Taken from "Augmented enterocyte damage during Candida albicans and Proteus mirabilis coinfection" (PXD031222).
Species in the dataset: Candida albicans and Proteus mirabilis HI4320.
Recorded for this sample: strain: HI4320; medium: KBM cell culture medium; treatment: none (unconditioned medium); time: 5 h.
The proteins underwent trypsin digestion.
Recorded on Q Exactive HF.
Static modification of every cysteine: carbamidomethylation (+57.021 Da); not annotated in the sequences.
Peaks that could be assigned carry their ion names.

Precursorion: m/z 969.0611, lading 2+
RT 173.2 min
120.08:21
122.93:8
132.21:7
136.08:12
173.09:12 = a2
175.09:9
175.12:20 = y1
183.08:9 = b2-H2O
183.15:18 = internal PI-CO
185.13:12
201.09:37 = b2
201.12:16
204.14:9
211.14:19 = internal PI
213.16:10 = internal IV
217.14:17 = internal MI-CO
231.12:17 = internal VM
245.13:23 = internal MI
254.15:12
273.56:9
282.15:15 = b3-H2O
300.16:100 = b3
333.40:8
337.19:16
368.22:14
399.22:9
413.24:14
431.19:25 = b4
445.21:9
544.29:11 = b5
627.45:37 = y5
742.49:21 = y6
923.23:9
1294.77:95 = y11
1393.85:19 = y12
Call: EAVMIVPIINDDLILIR (near certain, 99%)
PTMs: none
Matched intensity: 72%
Backbone bonds with an ion: 8 of 16
Protein's organism: Proteus mirabilis